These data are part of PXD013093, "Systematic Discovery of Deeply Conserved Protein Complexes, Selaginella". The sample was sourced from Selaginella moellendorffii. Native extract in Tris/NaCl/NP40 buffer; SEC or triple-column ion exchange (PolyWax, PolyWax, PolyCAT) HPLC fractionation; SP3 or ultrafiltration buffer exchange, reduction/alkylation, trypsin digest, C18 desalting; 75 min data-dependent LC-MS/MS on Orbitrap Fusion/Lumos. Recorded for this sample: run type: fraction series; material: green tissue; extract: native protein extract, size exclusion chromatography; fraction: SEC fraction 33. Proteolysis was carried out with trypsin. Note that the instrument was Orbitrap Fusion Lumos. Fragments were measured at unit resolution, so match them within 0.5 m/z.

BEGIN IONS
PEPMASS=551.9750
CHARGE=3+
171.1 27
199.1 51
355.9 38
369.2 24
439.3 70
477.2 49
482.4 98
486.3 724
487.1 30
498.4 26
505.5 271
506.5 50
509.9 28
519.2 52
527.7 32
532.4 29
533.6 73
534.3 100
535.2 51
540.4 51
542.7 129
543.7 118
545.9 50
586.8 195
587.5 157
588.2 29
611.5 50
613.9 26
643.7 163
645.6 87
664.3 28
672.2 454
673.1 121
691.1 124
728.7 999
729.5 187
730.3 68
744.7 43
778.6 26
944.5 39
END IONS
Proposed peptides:
- VVIGLYGNQVPHTTR (99%)
Molecular formula: C74H120N22O21
Error: +2.0 ppm
Bond coverage: 8 of 14
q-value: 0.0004
Peak assignments: 171.1 -> a2; 199.1 -> b2; 355.9 -> y6(2+); 369.2 -> b4; 477.2 -> y8(2+); 482.4 -> b5; 486.3 -> y13(3+); 505.5 -> y9(2+); 586.8 -> y10(2+); 611.5 -> y5; 643.7 -> y11(2+); 645.6 -> b6; 672.2 -> y12(2+); 728.7 -> y13(2+); 944.5 -> b9